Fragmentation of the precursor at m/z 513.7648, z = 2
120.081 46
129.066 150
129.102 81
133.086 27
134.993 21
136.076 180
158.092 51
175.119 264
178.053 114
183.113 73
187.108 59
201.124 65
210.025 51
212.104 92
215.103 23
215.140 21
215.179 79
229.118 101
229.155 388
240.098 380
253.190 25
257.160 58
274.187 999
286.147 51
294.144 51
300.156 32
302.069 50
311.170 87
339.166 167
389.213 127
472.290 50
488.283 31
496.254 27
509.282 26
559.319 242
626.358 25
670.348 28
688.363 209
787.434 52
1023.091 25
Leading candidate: (pyro)-QQVEAVDVR (confidence 99%)
Modified residues: cyclisation to pyroglutamate on the N-terminus | Formula: C43H71N13O16 | Monoisotopic mass: 1025.5142 Da | Error: +0.9 ppm | Cleavages seen: 7 of 8 | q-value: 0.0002 | Precursor neutral mass: 1025.515 Da | Order not fixed by the main ion series: Q1-Q2
Labelled peaks: y1 175.119 | y2 274.187 | y3 389.213 | y4 488.283 | y5 559.319 | y6 688.363 | y7 787.434 | b2 240.098 | b3 339.166 | y1-NH3 158.092 | y2-NH3 257.160 | y6-H2O 670.348 | a2 212.104 | a3 311.170 | int VD-CO 187.108 | int VE-CO 201.124 | int VD 215.103 | int VE 229.118 | int VEA 300.156

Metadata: Cleaved with trypsin. Tandem mass spectra were obtained on Q Exactive HF.